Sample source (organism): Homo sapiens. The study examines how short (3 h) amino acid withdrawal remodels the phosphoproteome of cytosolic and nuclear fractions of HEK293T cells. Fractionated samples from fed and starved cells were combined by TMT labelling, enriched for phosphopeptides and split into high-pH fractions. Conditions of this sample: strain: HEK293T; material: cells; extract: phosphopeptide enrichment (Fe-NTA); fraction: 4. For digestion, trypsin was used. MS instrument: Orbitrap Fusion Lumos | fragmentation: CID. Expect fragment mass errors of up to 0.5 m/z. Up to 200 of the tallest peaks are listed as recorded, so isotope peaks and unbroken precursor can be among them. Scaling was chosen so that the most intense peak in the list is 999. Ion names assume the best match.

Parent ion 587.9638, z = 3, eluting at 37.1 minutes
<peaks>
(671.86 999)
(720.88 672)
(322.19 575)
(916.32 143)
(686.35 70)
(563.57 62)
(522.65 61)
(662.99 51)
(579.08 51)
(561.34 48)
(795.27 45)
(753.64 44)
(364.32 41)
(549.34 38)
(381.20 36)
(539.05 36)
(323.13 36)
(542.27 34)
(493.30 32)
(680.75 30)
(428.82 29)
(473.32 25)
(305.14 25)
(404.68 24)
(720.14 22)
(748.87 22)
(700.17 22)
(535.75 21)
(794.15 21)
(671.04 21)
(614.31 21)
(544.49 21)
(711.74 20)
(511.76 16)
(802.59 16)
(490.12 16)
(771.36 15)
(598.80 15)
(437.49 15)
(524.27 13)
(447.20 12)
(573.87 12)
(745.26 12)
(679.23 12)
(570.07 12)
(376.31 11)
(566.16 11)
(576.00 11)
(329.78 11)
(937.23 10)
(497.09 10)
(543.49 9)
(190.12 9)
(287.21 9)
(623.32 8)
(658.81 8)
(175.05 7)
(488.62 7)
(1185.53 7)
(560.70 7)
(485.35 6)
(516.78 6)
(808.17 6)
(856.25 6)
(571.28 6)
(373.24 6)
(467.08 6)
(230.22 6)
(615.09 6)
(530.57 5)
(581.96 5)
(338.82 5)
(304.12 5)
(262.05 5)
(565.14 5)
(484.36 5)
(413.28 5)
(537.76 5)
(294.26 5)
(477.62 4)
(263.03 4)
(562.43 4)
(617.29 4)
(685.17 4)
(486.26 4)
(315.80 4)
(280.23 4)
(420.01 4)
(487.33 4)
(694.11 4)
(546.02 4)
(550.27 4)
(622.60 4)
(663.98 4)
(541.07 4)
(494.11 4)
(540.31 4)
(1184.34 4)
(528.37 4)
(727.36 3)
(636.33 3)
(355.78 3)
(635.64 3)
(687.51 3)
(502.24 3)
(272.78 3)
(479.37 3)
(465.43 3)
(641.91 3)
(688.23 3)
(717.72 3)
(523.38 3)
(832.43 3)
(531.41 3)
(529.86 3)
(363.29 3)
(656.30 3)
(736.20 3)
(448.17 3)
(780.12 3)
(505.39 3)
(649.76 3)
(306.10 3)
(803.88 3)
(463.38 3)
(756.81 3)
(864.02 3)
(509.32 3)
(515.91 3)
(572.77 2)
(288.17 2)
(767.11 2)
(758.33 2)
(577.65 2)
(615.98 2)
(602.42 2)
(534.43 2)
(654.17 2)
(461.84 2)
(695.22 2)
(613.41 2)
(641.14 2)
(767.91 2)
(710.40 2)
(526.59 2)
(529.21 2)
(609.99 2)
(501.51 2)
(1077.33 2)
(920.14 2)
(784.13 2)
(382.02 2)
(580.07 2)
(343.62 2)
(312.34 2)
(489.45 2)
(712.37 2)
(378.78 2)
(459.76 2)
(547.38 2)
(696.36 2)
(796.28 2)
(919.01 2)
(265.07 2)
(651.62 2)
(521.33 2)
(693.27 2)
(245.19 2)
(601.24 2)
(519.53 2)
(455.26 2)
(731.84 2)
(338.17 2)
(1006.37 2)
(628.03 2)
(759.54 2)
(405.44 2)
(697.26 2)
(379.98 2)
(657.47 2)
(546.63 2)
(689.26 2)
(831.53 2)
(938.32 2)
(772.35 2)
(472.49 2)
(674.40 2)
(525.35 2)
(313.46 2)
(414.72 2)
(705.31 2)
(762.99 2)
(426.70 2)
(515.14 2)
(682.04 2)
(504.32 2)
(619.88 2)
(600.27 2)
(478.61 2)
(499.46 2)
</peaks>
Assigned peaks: [(305.14, "y2-NH3"), (322.19, "y2"), (364.32, "b3-H3PO4^2"), (404.68, "y6^2"), (428.82, "b4-H3PO4^2"), (493.30, "b5-H3PO4^2"), (542.27, "b5^2"), (614.31, "b7-H3PO4^2"), (671.86, "b8-H3PO4^2"), (720.88, "b8^2")]
Top candidate: (+229.16)-K(+229.16)AS(+79.97)EEIEDFR
Conf.: near certain
Could also be: none found
PTMs: a TMT 6/10/11-plex tag on the N-terminus, a TMT 6/10/11-plex tag on K1 and phosphorylation on S3
Molecular formula: C68[13C]8H123N16[15N]2O27P
Theoretical neutral mass: 1760.8752 Da
Precursor error: -3.2 ppm
Explained intensity: 60%
Protein: Intraflagellar transport protein 43 homolog (IFT43, Q96FT9)
Taxon: Homo sapiens